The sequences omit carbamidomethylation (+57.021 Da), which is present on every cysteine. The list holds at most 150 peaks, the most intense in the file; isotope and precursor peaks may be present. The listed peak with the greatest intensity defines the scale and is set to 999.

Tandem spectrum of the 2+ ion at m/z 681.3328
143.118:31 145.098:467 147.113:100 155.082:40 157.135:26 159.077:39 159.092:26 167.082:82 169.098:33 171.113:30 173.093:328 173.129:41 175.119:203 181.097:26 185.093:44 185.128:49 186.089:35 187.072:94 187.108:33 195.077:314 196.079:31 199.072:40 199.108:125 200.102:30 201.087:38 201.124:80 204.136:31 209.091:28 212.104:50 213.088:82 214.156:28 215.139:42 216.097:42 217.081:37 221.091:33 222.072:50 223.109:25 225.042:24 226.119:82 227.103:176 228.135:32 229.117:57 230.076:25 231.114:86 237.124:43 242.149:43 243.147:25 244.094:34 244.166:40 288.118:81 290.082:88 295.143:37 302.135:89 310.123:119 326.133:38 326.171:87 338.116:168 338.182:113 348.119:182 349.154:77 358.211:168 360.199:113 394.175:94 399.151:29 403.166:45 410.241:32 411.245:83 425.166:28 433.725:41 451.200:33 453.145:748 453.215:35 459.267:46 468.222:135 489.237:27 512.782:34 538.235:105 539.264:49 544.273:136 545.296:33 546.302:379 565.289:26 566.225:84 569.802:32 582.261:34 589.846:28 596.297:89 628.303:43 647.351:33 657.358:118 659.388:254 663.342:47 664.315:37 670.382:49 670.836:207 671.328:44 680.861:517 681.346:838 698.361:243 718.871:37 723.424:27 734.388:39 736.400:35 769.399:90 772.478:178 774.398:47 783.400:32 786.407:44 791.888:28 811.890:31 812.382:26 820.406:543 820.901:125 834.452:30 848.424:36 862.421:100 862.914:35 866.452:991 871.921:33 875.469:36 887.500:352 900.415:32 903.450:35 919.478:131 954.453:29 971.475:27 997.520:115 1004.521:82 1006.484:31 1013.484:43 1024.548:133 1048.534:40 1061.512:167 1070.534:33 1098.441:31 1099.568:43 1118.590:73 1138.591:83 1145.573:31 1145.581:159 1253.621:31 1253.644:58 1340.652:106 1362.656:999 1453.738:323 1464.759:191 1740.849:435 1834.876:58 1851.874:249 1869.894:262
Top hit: ESPEVYLGEPNK (good, 90%)
Modified residues: none
Molecular formula: C60H92N14O22
Mass error: -0.0 ppm
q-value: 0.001
Protein match: NADPH--cytochrome P450 reductase (cprA, A0A8S9A135)
Order not fixed by the main ion series: E1-S2, G8-E9, P10-N11
Peak annotations: 147.113 -> y1, 199.072 -> b2-H2O, 217.081 -> b2, 243.147 -> y2-H2O, 358.211 -> y3, 425.166 -> b4-H2O, 544.273 -> y5, 657.358 -> y6, 820.406 -> y7, 919.478 -> y8, 1048.534 -> y9, 1145.581 -> y10

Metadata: This one is from Sordaria macrospora. Mycelium grown 3 d in liquid BMM; anti-TagRFP-T immunoprecipitation on Protein G Dynabeads; SDS-PAGE, lanes cut into 4 pieces, tryptic in-gel digestion, C18 StageTips; nanoLC C18 94 min gradient, Q Exactive HF, top10 HCD DDA; MaxQuant LFQ. Conditions of this sample: material: mycelium; medium: biomalt maize medium (BMM), liquid; time: 3 days growth; extract: anti-TagRFP-T pulldown, in-gel tryptic digest. The protein sample was treated with trypsin for digestion. These spectra were measured on Q Exactive HF. Fragments with a clear isotope pattern were recalculated as singly charged ions.